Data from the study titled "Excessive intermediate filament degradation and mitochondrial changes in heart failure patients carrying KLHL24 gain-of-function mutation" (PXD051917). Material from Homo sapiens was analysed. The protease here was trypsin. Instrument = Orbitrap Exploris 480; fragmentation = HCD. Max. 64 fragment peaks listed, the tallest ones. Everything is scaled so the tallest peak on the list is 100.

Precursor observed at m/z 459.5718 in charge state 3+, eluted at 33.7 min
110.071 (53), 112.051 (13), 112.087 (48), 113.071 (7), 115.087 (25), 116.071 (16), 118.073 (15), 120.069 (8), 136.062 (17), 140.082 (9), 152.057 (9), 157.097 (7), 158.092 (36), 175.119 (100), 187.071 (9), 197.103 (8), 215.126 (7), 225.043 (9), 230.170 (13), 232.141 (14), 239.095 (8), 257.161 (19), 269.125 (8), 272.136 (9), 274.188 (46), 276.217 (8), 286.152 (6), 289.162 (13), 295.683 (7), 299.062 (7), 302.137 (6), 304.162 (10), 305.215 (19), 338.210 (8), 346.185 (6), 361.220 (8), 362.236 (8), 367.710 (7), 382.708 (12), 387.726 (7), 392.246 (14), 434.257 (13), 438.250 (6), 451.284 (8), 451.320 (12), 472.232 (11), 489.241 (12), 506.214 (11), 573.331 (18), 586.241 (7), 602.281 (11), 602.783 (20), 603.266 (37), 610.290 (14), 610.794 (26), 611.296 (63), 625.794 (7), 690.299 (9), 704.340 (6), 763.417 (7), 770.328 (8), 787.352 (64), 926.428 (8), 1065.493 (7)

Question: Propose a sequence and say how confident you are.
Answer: (tmtpro)-ERPSPC(cam)NGR
Confidence: 0.99

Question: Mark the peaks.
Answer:
y1: 175.119
y2: 232.141
y3: 346.185
y4: 506.214
y5: 603.266
y5²⁺: 302.137
y6: 690.299
y7: 787.352
y8²⁺: 472.232
b1: 434.257
b2²⁺: 295.683
b4²⁺: 387.726
y1-NH3: 158.092
y5-NH3: 586.241
y7-NH3: 770.328
y8-NH3: 926.428
b2-NH3: 573.331
int. RPSP: 438.250
immonium R-NH3: 112.087
whole tag: 305.215

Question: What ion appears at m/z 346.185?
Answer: You are looking at y3 at m/z 346.185, which corresponds to the last 3 residues (NGR), charge 1+.

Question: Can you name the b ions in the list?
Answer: b1, b2 and b4.

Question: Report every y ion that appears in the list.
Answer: y1, y2, y3, y4, y5, y6, y7 and y8.

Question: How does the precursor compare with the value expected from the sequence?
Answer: Against the calculated m/z of 459.5723, the error is -1.1 ppm.